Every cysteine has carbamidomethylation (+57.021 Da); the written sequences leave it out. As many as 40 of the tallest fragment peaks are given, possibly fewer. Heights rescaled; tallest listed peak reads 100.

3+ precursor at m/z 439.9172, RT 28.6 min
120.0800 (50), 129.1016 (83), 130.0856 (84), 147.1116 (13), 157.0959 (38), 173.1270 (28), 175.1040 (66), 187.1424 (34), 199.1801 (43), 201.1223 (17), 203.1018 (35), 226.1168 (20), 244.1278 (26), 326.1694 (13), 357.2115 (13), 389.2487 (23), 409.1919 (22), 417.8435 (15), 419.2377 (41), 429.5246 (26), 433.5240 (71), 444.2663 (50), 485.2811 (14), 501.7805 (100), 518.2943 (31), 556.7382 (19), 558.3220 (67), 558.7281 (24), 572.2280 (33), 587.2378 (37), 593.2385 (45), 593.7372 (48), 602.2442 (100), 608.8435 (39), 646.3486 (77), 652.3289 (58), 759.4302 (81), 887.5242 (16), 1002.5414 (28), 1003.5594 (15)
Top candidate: TTIDKLQETIR
Probability correct: 0.99
PTMs: none; Chemical formula: C56H100N16O20; Error: -0.2 ppm; Intensity explained: 36%; Bonds covered: 8 of 10; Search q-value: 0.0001; Taxon: Caenorhabditis elegans; Residues the ladder does not order: T9-R11
Peak identities: 175.1040 (a2) | 203.1018 (b2) | 357.2115 (int. IDK) | 389.2487 (y3) | 444.2663 (y7^2+) | 501.7805 (y8^2+) | 518.2943 (y4) | 558.3220 (y9^2+) | 608.8435 (y10^2+) | 646.3486 (y5) | 759.4302 (y6) | 887.5242 (y7)

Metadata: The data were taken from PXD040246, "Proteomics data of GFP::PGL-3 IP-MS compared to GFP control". Species of origin: Caenorhabditis elegans. Sample conditions: material: embryos; treatment: heat stress (26 °C); extract: GFP-Trap immunoprecipitation. Digestion protease: trypsin. Note that the data were acquired on Orbitrap Exploris 480 with HCD fragmentation.